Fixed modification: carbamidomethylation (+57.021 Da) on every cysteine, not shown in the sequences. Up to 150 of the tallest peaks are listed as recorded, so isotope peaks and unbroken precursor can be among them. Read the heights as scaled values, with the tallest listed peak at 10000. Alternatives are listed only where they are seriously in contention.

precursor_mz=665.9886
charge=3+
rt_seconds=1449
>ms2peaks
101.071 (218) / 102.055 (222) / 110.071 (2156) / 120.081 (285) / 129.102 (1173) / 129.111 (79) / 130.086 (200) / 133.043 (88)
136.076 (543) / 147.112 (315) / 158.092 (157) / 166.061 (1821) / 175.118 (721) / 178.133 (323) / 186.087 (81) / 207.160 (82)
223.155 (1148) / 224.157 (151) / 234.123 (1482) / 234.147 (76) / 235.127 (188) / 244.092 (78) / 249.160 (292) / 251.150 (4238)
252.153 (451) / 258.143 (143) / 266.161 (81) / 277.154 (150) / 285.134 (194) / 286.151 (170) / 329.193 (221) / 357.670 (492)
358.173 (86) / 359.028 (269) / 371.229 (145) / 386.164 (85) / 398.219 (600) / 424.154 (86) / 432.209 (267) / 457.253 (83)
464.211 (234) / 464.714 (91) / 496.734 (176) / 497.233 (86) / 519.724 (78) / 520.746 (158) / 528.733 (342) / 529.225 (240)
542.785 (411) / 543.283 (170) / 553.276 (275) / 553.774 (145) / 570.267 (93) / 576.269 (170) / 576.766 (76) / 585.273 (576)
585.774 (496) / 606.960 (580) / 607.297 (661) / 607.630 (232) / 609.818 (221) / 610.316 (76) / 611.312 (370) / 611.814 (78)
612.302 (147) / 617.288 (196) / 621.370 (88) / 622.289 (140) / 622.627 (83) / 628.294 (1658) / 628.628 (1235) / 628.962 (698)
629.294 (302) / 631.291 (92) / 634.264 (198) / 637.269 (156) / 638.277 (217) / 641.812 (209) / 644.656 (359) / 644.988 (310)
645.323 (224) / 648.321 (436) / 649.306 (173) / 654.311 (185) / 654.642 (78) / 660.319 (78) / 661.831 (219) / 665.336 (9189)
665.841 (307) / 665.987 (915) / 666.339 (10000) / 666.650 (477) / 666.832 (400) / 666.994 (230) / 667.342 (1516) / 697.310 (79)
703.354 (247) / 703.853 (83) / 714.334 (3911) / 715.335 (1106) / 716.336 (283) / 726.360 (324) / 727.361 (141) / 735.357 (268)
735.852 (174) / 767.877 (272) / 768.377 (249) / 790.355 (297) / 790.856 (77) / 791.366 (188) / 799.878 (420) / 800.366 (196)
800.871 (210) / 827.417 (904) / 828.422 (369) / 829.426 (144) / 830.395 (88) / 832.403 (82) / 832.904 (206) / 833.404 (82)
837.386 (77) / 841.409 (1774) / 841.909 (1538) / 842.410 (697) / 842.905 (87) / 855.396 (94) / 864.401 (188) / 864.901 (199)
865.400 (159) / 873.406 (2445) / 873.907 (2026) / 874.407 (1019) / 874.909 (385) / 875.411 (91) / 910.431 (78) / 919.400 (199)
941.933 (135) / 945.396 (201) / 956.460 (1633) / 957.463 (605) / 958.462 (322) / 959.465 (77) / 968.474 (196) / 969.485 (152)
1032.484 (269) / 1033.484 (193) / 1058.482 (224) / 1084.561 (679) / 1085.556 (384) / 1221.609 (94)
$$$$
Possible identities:
  LHFEM[Oxidation]THKEIPCQGPR, probability 99%
Modified residues: oxidation on M5
Precursor mass error: -0.8 ppm
Share of listed intensity explained: 53%
Protein match: A-kinase anchor protein 3 (AKAP3, O75969)
Residues: 97-112
Species: Homo sapiens
Neutral mass: 1994.944 Da
Ion assignments: 251.150 b2; 714.334 y6; 873.406 y14++; 110.071 immonium H; 873.907 y14++ isotope; 841.409 y14-CH4SO++; 628.294 y15+++; 956.460 y8; 841.909 y14-CH4SO++ isotope; 628.628 y15+++ isotope; 223.155 a2; 715.335 y6 isotope; 874.407 y14++ 2nd isotope; 665.987 parent+++; 827.417 y7; 175.118 y1; 628.962 y15+++ 2nd isotope; 842.410 y14-CH4SO++ 2nd isotope; 1084.561 y9; 957.463 y8 isotope; 398.219 b3; 585.273 b9++; 585.774 b9++ isotope; 357.670 y6++; 252.153 b2 isotope; 799.878 y13++; 542.785 y9++; 874.909 y14++ 3rd isotope; 1085.556 y9 isotope; 611.312 y10++; 828.422 y7 isotope; 644.656 parent-CH4SO+++; 958.462 y8 2nd isotope; 644.988 parent-CH4SO+++ isotope; 629.294 y15+++ 3rd isotope; 120.081 immonium F; 716.336 y6 2nd isotope; 767.877 y13-CH4SO++; 735.357 y12++; 768.377 y13-CH4SO++ isotope; 703.354 y12-CH4SO++; 645.323 parent-CH4SO+++ 2nd isotope; 102.055 immonium E; 329.193 y3; 661.831 y11++; 101.071 immonium Q; 641.812 b10++; 864.901 y14-H2O++ isotope; 617.288 y5; 285.134 internal HF; 864.401 y14-H2O++; 735.852 y12++ isotope; 576.269 b9-H2O++; 543.283 y9++ isotope; 865.400 y14-H2O++ 2nd isotope; 520.746 b8++; 158.092 y1-NH3; 224.157 a2 isotope; 371.229 internal KEI; 829.426 y7 2nd isotope; 258.143 internal KE; 941.933 y15++; 1221.609 y10; 133.043 immonium C(cam); 842.905 y14-CH4SO++ 3rd isotope; 424.154 internal FEM[Oxidation]; 358.173 y6++ isotope; 457.253 y4; 703.853 y12-CH4SO++ isotope; 186.087 internal QG; 266.161 internal HK; 697.310 y6-NH3; 660.319 parent-NH3+++; 611.814 y10++ isotope; 959.465 y8 3rd isotope; 576.766 b9-H2O++ isotope

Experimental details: Organism of origin: Homo sapiens. Conditions of this sample: material: ejaculated spermatozoa. enzyme=trypsin. Frag. method: HCD.